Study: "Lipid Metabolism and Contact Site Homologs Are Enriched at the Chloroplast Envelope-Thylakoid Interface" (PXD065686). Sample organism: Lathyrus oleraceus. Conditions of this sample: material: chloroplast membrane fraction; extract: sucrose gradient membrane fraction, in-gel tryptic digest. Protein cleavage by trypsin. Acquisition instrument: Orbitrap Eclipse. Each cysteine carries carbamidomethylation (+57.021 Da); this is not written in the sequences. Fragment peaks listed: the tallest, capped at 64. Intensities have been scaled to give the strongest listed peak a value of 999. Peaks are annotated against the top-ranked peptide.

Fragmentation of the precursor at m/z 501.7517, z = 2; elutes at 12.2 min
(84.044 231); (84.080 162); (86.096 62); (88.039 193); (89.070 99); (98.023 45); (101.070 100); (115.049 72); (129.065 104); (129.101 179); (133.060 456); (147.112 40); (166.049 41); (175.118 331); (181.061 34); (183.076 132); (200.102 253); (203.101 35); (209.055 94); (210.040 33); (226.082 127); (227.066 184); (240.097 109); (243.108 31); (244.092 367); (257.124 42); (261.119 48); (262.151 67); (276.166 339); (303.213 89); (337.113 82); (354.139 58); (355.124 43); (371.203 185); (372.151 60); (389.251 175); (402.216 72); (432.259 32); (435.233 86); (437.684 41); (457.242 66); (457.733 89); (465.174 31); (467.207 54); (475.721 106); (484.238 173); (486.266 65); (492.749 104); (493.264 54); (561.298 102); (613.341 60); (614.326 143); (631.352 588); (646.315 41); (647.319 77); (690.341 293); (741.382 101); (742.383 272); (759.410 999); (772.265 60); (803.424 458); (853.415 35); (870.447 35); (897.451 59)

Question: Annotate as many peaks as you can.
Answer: 175.118 (y1+), 276.166 (y2+), 389.251 (y3+), 631.352 (y5+), 759.410 (y6+), 244.092 (b2+), 372.151 (b3+), 486.266 (y4-NH3+), 613.341 (y5-H2O+), 614.326 (y5-NH3+), 742.383 (y6-NH3+), 371.203 (y6-H2O++), 870.447 (y7-NH3+), 435.233 (y7-H2O++), 226.082 (b2-H2O+), 227.066 (b2-NH3+), 354.139 (b3-H2O+), 355.124 (b3-NH3+), 88.039 (a1+), 492.749 (precursor-H2O++), 243.108 (internal QN), 257.124 (internal QQ), 457.242 (internal QNLT), 84.044 (imm(Q-NH3)), 86.096 (imm(L/I)), 101.070 (imm(Q))

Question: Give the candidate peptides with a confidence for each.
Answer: DQQQNLTR
Reliability: very high
Close rivals: none

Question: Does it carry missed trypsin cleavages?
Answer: No missed cleavages.

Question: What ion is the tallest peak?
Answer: The m/z 759.410 peak is y6+, meaning the last 6 residues (QQNLTR), charge 1+.

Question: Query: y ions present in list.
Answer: y1, y2, y3, y5 and y6.

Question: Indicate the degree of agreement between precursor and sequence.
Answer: The theoretical value, m/z 501.7518, yields a relative error of -0.2 ppm.